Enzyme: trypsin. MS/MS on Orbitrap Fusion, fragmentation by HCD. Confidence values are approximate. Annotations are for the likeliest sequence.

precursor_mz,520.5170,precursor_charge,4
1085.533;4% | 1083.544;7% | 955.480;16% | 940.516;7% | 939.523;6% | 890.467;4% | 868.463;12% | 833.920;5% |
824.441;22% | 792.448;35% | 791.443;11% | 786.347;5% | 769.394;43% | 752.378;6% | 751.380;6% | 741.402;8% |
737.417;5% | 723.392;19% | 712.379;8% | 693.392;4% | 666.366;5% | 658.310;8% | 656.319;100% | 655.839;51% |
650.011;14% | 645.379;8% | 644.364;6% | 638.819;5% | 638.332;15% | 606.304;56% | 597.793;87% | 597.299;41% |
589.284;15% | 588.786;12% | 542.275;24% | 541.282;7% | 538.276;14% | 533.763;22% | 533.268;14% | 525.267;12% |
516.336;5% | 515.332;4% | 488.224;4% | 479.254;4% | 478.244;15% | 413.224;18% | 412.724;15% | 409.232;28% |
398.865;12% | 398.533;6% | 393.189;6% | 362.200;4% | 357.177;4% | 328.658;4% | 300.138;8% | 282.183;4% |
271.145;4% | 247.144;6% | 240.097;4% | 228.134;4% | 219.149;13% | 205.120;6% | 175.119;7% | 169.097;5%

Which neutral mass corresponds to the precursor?
Using (m/z − 1.00728) × 4, the mass is 2078.039 Da.

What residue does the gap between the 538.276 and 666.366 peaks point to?
The two peaks differ by 128.090; this matches lysine (K), residue mass 128.095.

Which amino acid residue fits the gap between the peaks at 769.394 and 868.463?
The spacing comes out at 99.069. That corresponds to valine (V), residue mass 99.068.

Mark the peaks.
y1 = 175.119, y3 = 409.232, y3++ = 205.120, y4 = 538.276, y5 = 666.366, y6 = 723.392, y6++ = 362.200, y7 = 824.441, y7++ = 412.724, y8 = 955.480, y8++ = 478.244, y9 = 1083.544, y9++ = 542.275, y10++ = 606.304, y11++ = 655.839, y12++ = 712.379, y14++ = 833.920, y15++ = 890.467, y17+++ = 650.011, b3 = 300.138, b4 = 413.224, b5 = 541.282, b7 = 769.394, b8 = 868.463, y9-H2O++ = 533.268, y9-NH3++ = 533.763, y10-H2O++ = 597.299, y10-NH3++ = 597.793, b7-H2O = 751.380, a7 = 741.402, int(PA) = 169.097, int(VQ) = 228.134, int(PAI) = 282.183, int(IQD) = 357.177, int(PAIQD) = 525.267

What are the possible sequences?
{"MPAIQDLVQQMTGKEPHR": 0.99}

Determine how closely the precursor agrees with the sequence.
Calc. m/z 520.5173, error -0.6 ppm.

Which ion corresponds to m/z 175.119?
The peak at m/z 175.119 belongs to y1, i.e. the last residue (R), charge 1+.